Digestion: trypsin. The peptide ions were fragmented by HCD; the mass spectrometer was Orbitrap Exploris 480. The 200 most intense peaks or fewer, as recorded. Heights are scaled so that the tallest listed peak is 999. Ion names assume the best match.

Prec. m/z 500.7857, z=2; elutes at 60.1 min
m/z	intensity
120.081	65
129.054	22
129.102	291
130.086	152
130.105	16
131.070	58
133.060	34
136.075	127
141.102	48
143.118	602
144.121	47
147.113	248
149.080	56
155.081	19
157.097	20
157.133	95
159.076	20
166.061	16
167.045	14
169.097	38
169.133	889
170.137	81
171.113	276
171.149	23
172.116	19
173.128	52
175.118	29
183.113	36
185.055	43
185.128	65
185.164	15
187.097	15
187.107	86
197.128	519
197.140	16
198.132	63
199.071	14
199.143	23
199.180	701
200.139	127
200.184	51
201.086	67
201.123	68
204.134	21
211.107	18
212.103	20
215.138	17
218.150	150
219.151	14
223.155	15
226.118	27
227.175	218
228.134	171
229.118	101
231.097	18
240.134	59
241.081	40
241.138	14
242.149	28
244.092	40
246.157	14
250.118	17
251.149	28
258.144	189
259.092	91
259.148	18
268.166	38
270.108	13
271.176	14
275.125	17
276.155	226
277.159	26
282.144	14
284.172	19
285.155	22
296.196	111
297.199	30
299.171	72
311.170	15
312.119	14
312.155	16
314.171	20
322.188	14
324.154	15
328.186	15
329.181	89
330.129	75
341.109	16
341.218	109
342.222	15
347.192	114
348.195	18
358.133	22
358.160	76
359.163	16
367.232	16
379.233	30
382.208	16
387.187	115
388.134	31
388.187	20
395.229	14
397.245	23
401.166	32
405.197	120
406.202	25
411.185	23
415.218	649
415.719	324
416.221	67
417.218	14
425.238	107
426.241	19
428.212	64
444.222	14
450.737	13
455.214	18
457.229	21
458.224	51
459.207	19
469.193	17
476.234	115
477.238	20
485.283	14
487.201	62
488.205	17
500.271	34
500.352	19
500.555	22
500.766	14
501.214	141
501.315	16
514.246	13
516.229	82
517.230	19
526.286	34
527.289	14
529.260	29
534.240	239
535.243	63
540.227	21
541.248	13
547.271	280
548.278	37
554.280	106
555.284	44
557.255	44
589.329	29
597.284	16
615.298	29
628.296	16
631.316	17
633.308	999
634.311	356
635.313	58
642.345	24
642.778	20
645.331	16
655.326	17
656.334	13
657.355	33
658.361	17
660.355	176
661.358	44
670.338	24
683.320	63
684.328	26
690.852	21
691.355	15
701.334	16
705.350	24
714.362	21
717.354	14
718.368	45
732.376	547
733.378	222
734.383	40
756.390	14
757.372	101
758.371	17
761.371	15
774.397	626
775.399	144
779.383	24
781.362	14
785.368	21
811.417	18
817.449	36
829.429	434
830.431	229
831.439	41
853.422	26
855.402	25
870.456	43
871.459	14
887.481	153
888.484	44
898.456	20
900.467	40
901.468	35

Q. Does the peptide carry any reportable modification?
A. None.

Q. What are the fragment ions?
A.
129.102	y(1)-18
130.086	y(1)-17
130.105	y(1)-18 isotope
147.113	y(1)
199.180	a(2)
200.139	y(2)-18
200.184	a(2) isotope
201.123	y(2)-17
218.150	y(2)
219.151	y(2) isotope
227.175	b(2)
299.171	int(NLA)
312.119	int(AEE-18)
314.171	int(LAE)
329.181	y(3)-18
330.129	int(AEE)
341.218	b(3)
342.222	b(3) isotope
347.192	y(3)
348.195	y(3) isotope
401.166	int(AEEA)
428.212	int(NLAE)
458.224	y(4)-18
459.207	y(4)-17
476.234	y(4)
477.238	y(4) isotope
529.260	y(5)-18
547.271	y(5)
548.278	y(5) isotope
642.345	y(6)-18
660.355	y(6)
661.358	y(6) isotope
756.390	y(7)-18
757.372	y(7)-17
758.371	y(7)-17 isotope
774.397	y(7)
775.399	y(7) isotope
870.456	y(8)-17
871.459	y(8)-17 isotope
887.481	y(8)
888.484	y(8) isotope

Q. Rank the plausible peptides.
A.
* LLNLAEEAK (confident)